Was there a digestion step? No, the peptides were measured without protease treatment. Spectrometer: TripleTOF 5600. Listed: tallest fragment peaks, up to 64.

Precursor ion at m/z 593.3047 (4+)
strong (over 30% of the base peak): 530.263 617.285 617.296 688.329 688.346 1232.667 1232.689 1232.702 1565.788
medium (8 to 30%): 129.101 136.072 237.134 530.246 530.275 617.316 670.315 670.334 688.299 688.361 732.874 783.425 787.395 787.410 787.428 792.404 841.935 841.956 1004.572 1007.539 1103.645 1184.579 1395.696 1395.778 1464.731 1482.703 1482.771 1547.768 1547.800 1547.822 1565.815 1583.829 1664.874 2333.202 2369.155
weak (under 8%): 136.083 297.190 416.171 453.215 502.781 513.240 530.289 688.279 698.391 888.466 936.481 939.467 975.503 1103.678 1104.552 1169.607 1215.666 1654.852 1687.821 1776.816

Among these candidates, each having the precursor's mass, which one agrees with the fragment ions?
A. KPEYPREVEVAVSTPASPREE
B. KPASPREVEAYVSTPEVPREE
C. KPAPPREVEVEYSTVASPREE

KPAPPREVEVEYSTVASPREE, labeled C.

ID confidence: secure
Fragment matches:
| m/z | ion |
|---|---|
| 530.263 | y4 |
| 617.285 | y5 +S |
| 688.329 | y6 +A |
| 787.395 | y7 +V |
| 888.466 | y8 +T |
| 975.503 | y9 +S |
| 297.190 | b3 +KPA |
| 1004.572 | b9 |
| 502.781 | b9++ |
| 1103.645 | b10 +V |
| 1232.667 | b11 +E |
| 1395.696 | b12 +Y |
| 698.391 | b12++ |
| 1482.771 | b13 +S |
| 1583.829 | b14 +T |
| 792.404 | b14++ |
| 841.935 | b15++ +V |
| 416.171 | y3-NH3 |
| 513.240 | y4-NH3 |
| 670.315 | y6-H2O |
| 1215.666 | b11-NH3 |
| 1464.731 | b13-H2O |
| 732.874 | b13-H2O++ |
| 1565.788 | b14-H2O |
| 783.425 | b14-H2O++ |
| 1664.874 | b15-H2O |